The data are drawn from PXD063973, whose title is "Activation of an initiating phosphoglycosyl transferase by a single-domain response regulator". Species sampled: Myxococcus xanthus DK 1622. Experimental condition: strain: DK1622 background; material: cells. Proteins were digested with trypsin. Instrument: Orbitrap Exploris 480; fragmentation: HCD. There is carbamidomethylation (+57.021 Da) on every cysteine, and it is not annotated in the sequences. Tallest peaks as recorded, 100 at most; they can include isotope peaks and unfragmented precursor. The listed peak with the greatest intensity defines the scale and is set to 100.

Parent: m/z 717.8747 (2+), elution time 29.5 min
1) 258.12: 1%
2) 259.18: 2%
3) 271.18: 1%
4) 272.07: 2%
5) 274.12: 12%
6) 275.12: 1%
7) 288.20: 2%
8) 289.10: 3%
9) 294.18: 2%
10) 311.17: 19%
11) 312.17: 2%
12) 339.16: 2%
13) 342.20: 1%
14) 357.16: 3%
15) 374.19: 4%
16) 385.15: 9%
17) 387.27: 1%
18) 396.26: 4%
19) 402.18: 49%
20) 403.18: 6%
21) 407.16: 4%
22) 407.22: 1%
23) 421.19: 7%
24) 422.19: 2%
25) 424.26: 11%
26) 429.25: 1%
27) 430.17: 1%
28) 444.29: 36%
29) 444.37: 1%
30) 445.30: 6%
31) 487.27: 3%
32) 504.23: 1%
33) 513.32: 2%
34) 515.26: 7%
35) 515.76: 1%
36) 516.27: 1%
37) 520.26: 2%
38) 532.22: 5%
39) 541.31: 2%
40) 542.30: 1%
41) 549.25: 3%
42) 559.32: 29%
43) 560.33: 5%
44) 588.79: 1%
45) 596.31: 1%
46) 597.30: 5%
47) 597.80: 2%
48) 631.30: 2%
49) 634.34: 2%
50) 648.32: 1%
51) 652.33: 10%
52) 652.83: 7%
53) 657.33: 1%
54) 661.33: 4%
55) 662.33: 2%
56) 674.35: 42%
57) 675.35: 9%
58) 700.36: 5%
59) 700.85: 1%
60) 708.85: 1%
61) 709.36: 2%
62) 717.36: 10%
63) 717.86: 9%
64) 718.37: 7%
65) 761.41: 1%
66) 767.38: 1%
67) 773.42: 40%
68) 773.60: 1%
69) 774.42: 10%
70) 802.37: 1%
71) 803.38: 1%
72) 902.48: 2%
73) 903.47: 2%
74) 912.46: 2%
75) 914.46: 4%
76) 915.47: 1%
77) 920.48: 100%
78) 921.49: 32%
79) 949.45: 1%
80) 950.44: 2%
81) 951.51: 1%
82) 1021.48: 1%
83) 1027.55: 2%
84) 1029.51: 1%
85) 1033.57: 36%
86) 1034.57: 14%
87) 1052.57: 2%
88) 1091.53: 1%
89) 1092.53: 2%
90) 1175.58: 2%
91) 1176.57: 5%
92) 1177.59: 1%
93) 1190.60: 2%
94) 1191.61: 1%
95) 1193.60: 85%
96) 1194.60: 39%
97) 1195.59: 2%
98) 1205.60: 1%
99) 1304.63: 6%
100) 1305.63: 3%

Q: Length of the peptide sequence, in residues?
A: The peptide has 12 residues.

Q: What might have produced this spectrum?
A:
#1 LQCIFVDN(+0.98)GVLR, high, 99%

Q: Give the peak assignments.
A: 920.48 is y8 | 1193.60 is y10 | 402.18 is b3 | 674.35 is y6 | 773.42 is y7 | 1194.60 is y10 isotope | 1033.57 is y9 | 444.29 is y4 | 921.49 is y8 isotope | 559.32 is y5 | 1034.57 is y9 isotope | 274.12 is int(CI) | 652.33 is y11-H2O^2+ | 774.42 is y7 isotope | 385.15 is b3-NH3 | 675.35 is y6 isotope | 421.19 is int(CIF) | 515.26 is b4 | 652.83 is y11-H2O^2+ isotope | 403.18 is b3 isotope | 1304.63 is y11-NH3 | 445.30 is y4 isotope | 1176.57 is y10-NH3 | 560.33 is y5 isotope | 597.30 is y10^2+ | 374.19 is a3 | 661.33 is y11^2+ | 289.10 is int(QC) | 549.25 is int(QCIF) | 1305.63 is y11-NH3 isotope | 487.27 is a4 | 709.36 is p-NH3^2+ | 288.20 is y2 | 520.26 is int(CIFV) | 597.80 is y10^2+ isotope | 1175.58 is y10-H2O | 902.48 is y8-H2O | 1195.59 is y10 2nd isotope | 422.19 is int(CIF) isotope | 387.27 is y3 | 657.33 is y6-NH3 | 542.30 is y5-NH3 | 271.18 is y2-NH3 | 516.27 is b4 isotope | 588.79 is y10-NH3^2+

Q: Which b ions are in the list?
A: b3 and b4.

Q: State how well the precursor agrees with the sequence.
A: The calculated m/z is 717.8741, so the error is +0.8 ppm.

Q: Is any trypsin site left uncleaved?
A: No.